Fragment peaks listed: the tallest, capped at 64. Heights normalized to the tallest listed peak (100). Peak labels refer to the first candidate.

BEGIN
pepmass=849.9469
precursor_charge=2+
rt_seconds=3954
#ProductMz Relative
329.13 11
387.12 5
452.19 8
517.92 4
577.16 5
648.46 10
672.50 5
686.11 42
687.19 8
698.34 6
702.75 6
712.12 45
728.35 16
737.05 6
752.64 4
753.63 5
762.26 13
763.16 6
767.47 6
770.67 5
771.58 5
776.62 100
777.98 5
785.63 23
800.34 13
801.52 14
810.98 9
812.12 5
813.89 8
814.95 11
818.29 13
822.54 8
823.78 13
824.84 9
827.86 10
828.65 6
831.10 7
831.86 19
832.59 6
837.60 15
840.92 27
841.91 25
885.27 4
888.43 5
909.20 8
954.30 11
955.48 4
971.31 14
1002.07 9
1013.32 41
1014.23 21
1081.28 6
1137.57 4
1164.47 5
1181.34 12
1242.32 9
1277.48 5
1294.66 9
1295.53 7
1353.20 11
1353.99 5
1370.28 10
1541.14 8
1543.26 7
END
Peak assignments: 776.62 = b12(2+), 712.12 = b11(2+), 686.11 = b5, 1013.32 = y8, 840.92 = precursor-H2O(2+), 1014.23 = y8 isotope, 728.35 = y6, 971.31 = b7, 1181.34 = b9, 329.13 = b1, 954.30 = b7-NH3, 1370.28 = y12, 1242.32 = y11, 1294.66 = b10, 687.19 = b5 isotope, 1295.53 = b10 isotope, 1164.47 = b9-NH3, 1277.48 = b10-NH3, 517.92 = y4, 955.48 = b7-NH3 isotope
Best hit: (+229.16)-VQGGDREPLLQEE
Match probability: 99%
Runners-up: n/a
PTMs: a TMT 6/10/11-plex tag on the N-terminus; Chemical formula: C69[13C]4H120N19[15N]O26; Monoisotopic mass: 1697.8787 Da; Explained intensity: 51%; Backbone bonds with an ion: 8 of 12; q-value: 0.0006; Species: Mus musculus; Observed mass: 1697.879 Da; Order not fixed by the main ion series: G3-D5, R6-E7, P8-L9

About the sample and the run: The study covers Homo sapiens and Mus musculus. The sample: material: hippocampus; tmt channels: Ubqln2 knockout and wild type littermates mixed; method: TMT10-plex SPS-MS3, Orbitrap Fusion; fraction: 5. Proteolysis was carried out with trypsin. Fragmentation was carried out by CID. Fragment m/z values are accurate only to about 0.5.